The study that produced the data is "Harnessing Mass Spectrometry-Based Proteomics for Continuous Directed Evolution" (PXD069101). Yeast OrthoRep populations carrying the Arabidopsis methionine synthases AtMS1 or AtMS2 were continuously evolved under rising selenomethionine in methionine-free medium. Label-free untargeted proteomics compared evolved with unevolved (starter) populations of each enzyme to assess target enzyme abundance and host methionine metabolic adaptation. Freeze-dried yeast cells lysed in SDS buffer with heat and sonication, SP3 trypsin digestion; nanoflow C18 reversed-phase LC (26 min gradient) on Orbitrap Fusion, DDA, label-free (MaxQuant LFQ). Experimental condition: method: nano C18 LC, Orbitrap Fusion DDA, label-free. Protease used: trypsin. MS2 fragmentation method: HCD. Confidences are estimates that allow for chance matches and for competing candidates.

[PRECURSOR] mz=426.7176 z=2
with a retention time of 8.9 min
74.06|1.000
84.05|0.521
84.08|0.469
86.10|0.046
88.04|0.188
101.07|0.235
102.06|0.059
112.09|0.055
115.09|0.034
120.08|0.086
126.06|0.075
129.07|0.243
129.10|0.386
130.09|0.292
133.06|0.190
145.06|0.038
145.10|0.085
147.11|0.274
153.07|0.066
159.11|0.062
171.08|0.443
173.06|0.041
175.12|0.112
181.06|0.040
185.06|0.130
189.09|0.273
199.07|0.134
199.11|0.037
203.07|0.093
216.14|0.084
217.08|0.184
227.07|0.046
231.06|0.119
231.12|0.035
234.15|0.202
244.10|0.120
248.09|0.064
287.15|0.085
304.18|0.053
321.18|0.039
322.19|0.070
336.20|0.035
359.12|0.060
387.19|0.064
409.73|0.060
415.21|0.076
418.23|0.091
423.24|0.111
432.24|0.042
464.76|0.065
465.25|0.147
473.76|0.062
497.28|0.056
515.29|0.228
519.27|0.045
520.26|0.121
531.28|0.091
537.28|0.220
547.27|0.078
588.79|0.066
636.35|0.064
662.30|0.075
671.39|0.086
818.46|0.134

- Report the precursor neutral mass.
  Subtract 1.00728 from the m/z and multiply the result by 2: 851.421 Da.

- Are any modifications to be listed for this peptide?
  None.

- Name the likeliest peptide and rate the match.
  1. ESVNTFR	confident, 99%

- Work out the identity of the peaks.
  y1 at 175.12, y2 at 322.19, y3 at 423.24, y4 at 537.28, y5 at 636.35, b2 at 217.08, y2-H2O at 304.18, y4-H2O at 519.27, y4-NH3 at 520.26, b2-H2O at 199.07, a1 at 102.06, a2 at 189.09, imm. T at 74.06, imm. E-H2O at 84.05, imm. R-NH3 at 112.09, imm. F at 120.08

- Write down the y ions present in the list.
  y1, y2, y3, y4 and y5.

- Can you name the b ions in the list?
  b2.

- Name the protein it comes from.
  Gamma-glutamyl phosphate reductase (PRO2, P54885), residues 150 to 156.

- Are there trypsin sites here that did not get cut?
  No site was missed.